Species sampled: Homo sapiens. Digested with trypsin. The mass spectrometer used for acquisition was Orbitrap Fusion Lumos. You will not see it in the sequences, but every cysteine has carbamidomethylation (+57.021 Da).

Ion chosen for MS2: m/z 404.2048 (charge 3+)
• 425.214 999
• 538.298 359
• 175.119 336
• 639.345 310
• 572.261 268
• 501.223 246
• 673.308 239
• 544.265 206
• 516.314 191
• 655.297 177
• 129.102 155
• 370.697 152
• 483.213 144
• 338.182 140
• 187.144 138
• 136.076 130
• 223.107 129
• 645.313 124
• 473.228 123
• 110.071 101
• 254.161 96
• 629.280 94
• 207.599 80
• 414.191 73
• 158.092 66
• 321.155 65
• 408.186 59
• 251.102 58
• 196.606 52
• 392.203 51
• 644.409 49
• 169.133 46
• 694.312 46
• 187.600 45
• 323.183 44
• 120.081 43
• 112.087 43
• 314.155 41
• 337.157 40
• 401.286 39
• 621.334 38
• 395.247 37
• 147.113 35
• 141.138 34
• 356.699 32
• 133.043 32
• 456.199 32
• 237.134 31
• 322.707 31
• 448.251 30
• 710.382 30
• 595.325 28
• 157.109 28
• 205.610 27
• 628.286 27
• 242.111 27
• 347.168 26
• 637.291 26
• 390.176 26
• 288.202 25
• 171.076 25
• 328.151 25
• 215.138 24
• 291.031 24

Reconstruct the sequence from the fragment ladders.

With m/z 404.2048 and charge 3+, the precursor has a neutral mass of 1209.593 Da.

y ions in order from the C-terminus, measured from water plus a proton (19.018):
y1 175.119: +156.101 = R
y2 338.182: +163.063 = Y
y3 425.214: +87.032 = S
y4 538.298: +113.084 = L/I
y5 639.345: +101.047 = T
y6 710.382: +71.037 = A
From the final y ion to the whole peptide (MH+): 500.22 = a stretch that the mass alone does not identify

b ions read from the N-terminal end; the starting point is a proton (1.007):
b2 254.161: +253.154 = a gap that could be P + R
b3 414.191: +160.030 = C(+57.02)
b4 501.223: +87.032 = S
b5 572.261: +71.038 = A
b6 673.308: +101.047 = T

Combined: (253.154 Da)CSATLSYR. These steps give only the mass of each gap. Read L as L or I.

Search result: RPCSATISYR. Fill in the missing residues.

Gap 253.154 -> RP (253.154)
Whole peptide: calculated 1209.592 Da, measured 1209.593.

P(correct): 0.99
Annotation: immonium R-NH3 = 112.087, immonium C(cam) = 133.043, immonium Y = 136.076, y1-H2O = 157.109, y1-NH3 = 158.092, y1 = 175.119, int. TI-CO = 187.144, b3++ = 207.599, int. TI = 215.138, int. SY-CO = 223.107, b2-NH3 = 237.134, b4-H2O++ = 242.111, int. SY = 251.102, b2 = 254.161, y2-NH3 = 321.155, b6-H2O++ = 328.151, b6++ = 337.157, y2 = 338.182, y3-NH3 = 408.186, b3 = 414.191, y3 = 425.214, a4 = 473.228, b4-H2O = 483.213, b4 = 501.223, y4 = 538.298, a5 = 544.265, b5 = 572.261, y5-H2O = 621.334, y5 = 639.345, a6 = 645.313, b6-H2O = 655.297, b6 = 673.308, y6 = 710.382